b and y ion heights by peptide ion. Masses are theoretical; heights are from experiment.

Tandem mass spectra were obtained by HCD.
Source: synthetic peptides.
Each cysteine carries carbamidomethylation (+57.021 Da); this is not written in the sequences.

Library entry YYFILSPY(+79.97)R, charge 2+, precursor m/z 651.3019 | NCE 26
[175.119,3%] [y1]
[327.134,65%] [b2]
[474.202,55%] [b3]
[488.239,5%] [y7 2+]
[515.201,30%] [y3]
[569.770,1%] [y8 2+]
[587.286,17%] [b4]
[602.233,98%] [y4]
[700.370,4%] [b5]
[715.317,100%] [y5]
[828.402,48%] [y6]
[975.470,71%] [y7]
[1138.533,4%] [y8]

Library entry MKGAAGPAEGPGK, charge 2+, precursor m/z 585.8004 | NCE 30
[147.113,2%] [y1]
[260.143,23%] [b2]
[301.187,6%] [y3]
[317.164,4%] [b3]
[358.208,17%] [y4]
[388.201,6%] [b4]
[459.238,8%] [b5]
[487.251,5%] [y5]
[516.260,4%] [b6]
[520.280,36%] [y12 2+]
[655.341,11%] [y7]
[684.350,2%] [b8]
[712.362,27%] [y8]
[783.400,26%] [y9]
[813.392,6%] [b9]
[854.437,9%] [y10]
[870.414,3%] [b10]
[911.458,100%] [y11]
[1024.488,1%] [b12]
[1039.553,5%] [y12]

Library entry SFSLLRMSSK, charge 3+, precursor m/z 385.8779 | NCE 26
[147.113,8%] [y1]
[234.145,4%] [y2]
[235.108,10%] [b2]
[361.205,6%] [y6 2+]
[417.747,10%] [y7 2+]
[461.263,100%] [y8 2+]
[534.797,13%] [y9 2+]
[608.318,4%] [y5]
[721.403,15%] [y6]
[834.487,3%] [y7]
[921.519,2%] [y8]
[922.482,2%] [b8]

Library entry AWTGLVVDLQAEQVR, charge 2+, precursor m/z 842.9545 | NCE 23
[175.119,18%] [y1]
[258.124,39%] [b2]
[274.187,13%] [y2]
[359.171,17%] [b3]
[402.246,21%] [y3]
[416.193,13%] [b4]
[529.277,51%] [b5]
[531.289,22%] [y4]
[578.820,3%] [y10 2+]
[602.326,36%] [y5]
[628.345,61%] [b6]
[635.362,2%] [y11 2+]
[663.872,3%] [y12 2+]
[714.396,28%] [y13 2+]
[727.414,22%] [b7]
[730.384,35%] [y6]
[807.436,5%] [y14 2+]
[842.441,34%] [b8]
[843.468,59%] [y7]
[955.525,8%] [b9]
[958.495,68%] [y8]
[1057.564,100%] [y9]
[1083.583,5%] [b10]
[1154.620,5%] [b11]
[1156.632,58%] [y10]
[1269.716,7%] [y11]
[1283.663,3%] [b12]
[1326.738,19%] [y12]
[1411.722,2%] [b13]
[1427.785,15%] [y13]
[1510.790,3%] [b14]

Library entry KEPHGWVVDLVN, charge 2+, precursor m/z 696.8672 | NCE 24
[133.061,15%] [y1]
[232.129,14%] [y2]
[258.145,2%] [b2]
[345.213,3%] [y3]
[460.240,2%] [y4]
[467.251,2%] [b8 2+]
[492.257,5%] [b4]
[524.764,18%] [b9 2+]
[549.278,2%] [b5]
[559.309,3%] [y5]
[581.306,71%] [b10 2+]
[630.840,100%] [b11 2+]
[658.377,3%] [y6]
[735.357,5%] [b6]
[834.426,5%] [b7]
[901.478,1%] [y8]
[933.494,7%] [b8]
[1038.537,1%] [y9]
[1048.521,7%] [b9]
[1135.589,4%] [y10]
[1161.605,18%] [b10]
[1260.674,8%] [b11]

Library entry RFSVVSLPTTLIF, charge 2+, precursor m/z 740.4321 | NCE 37
[166.086,9%] [y1]
[279.170,13%] [y2]
[338.692,5%] [b6 2+]
[391.209,2%] [b3]
[395.235,8%] [b7 2+]
[443.761,1%] [b8 2+]
[490.277,5%] [b4]
[589.346,10%] [b5]
[676.378,28%] [b6]
[789.462,100%] [b7]
[987.562,5%] [b9]
[1088.610,17%] [b10]
[1201.694,10%] [b11]

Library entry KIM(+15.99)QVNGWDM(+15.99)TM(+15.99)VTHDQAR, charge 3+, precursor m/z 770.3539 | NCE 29
[175.119,50%] [y1]
[242.186,8%] [b2]
[313.654,25%] [y5 2+]
[364.178,33%] [y6 2+]
[374.215,42%] [y3]
[389.222,17%] [b3]
[413.712,17%] [y7 2+]
[487.230,17%] [y8 2+]
[489.242,33%] [y4]
[537.753,17%] [y9 2+]
[611.271,17%] [y10 2+]
[616.349,25%] [b5]
[618.281,8%] [b10 2+]
[626.300,67%] [y5]
[668.785,17%] [y11 2+]
[727.348,100%] [y6]
[730.392,17%] [b6]
[787.413,8%] [b7]
[790.335,17%] [y13 2+]
[826.417,58%] [y7]
[847.357,33%] [y14 2+]
[896.891,17%] [y15 2+]
[968.424,8%] [b16 2+]
[973.452,33%] [y8]
[1074.500,17%] [y9]
[1088.519,25%] [b9]